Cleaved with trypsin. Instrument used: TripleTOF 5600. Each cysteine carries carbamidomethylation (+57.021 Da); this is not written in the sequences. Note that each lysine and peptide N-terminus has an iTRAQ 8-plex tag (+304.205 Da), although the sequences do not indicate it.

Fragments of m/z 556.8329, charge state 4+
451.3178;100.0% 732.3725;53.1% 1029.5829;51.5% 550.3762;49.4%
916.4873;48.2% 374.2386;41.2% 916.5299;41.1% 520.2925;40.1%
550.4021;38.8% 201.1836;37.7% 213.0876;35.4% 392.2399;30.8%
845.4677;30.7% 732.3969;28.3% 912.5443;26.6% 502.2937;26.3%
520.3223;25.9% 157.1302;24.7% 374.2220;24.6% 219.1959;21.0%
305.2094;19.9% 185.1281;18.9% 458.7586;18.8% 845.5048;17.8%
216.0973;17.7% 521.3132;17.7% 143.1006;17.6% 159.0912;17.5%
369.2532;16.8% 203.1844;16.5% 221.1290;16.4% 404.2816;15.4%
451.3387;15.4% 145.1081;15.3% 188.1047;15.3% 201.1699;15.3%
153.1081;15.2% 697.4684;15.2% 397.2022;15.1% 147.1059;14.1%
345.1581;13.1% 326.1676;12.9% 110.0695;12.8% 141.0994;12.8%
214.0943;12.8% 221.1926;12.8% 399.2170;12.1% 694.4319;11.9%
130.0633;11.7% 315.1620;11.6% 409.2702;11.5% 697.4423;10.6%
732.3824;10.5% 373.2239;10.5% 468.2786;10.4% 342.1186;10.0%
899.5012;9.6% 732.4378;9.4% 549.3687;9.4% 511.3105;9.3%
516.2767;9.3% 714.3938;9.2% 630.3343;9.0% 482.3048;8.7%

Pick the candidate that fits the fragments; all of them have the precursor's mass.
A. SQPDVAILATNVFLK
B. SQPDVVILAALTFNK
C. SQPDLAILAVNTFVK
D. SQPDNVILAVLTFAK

Option C. Matched b and y ions by option: 4 for A, 4 for B, 9 for C and 3 for D.

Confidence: 99%
Peak annotations:
whole tag: 305.2094
internal VNT: 315.1620
internal PDL: 326.1676
b1: 392.2399
y1: 451.3178
b2-H2O: 502.2937
b2: 520.2925
y2: 550.3762
y3: 697.4423
b4: 732.3824
b5: 845.4677
y5: 912.5443
b6: 916.4873
b7: 1029.5829